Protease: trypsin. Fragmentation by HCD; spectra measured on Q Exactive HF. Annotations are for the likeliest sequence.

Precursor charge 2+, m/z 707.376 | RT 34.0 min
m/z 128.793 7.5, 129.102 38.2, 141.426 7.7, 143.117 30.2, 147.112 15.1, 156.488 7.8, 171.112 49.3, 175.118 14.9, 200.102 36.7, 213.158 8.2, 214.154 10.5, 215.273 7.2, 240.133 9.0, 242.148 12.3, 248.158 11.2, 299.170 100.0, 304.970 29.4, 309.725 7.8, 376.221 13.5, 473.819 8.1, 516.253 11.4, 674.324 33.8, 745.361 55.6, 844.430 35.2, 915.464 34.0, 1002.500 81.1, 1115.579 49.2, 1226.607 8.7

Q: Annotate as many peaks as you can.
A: 147.112: y1 +K, 248.158: y2 +T, 516.253: y4 +HM, 674.324: y6 +GT, 745.361: y7 +A, 844.430: y8 +V, 915.464: y9 +A, 1002.500: y10 +S, 1115.579: y11 +L, 171.112: b2 +VA, 299.170: b3 +Q, 129.102: y1-H2O, 1226.607: y12-NH3, 143.117: a2, 200.102: int(AQ), 214.154: int(QL-CO), 242.148: int(QL)

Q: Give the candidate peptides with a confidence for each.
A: VAQLSAVAGTHMTK
Chance of being right: 99%

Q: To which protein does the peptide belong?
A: DDB1 and CUL4 associated factor 8 like (Dcaf8l, A2AHY8), residues 424 to 437.

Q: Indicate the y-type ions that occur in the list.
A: y1, y2, y4, y6, y7, y8, y9, y10 and y11.

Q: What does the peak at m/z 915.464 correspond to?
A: The ion at m/z 915.464 is y9, corresponding to the last 9 residues (AVAGTHMTK), charge 1+.